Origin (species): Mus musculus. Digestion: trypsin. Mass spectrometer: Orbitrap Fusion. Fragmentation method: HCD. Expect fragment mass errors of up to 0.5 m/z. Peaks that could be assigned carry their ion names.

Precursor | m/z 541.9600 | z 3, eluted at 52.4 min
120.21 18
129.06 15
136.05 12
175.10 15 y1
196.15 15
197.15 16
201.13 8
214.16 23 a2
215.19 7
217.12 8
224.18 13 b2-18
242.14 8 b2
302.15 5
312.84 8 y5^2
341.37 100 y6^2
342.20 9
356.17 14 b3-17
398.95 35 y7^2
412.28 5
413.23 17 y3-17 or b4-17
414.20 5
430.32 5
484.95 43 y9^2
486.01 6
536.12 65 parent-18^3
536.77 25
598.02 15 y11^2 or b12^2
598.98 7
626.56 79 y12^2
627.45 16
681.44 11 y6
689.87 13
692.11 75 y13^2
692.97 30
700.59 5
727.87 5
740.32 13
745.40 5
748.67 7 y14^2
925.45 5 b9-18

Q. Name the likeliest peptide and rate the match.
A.
  QLMGLLGDDGPPRVR: 0.98

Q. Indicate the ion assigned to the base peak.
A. The annotation at m/z 341.37 is y6^2, which stands for the last 6 residues (GPPRVR), charge 2+.

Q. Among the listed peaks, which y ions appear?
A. y1, y5, y6, y7, y9, y12, y13 and y14.